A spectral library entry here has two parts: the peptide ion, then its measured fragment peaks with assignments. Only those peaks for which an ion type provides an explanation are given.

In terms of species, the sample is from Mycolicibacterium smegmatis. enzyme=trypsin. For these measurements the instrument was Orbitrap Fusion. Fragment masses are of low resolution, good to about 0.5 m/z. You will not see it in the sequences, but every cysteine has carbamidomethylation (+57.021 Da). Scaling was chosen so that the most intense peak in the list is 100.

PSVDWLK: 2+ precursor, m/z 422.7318
#1 129.15 36.9 y1-H2O
#2 130.11 52.5 y1-NH3
#3 147.08 48.4 y1
#4 157.06 38.2 a2
#5 159.09 100.0 imm. W
#6 167.11 12.9 b2-H2O
#7 185.13 29.7 b2
#8 242.25 6.7 y2-H2O
#9 260.19 26.8 y2
#10 266.17 10.8 b3-H2O
#11 284.17 18.3 b3
#12 399.24 31.2 b4
#13 446.30 25.3 y3
#14 447.23 8.0 y3 M+1
#15 557.31 13.1 a5
#16 561.35 14.2 y4
#17 562.34 5.3 y4 M+1
#18 585.30 5.5 b5
#19 660.44 12.7 y5
#20 730.47 6.7 y6-NH3
#21 731.40 4.0 y6-NH3 M+1
#22 747.45 39.1 y6
#23 748.43 8.2 y6 M+1
Match probability: 99%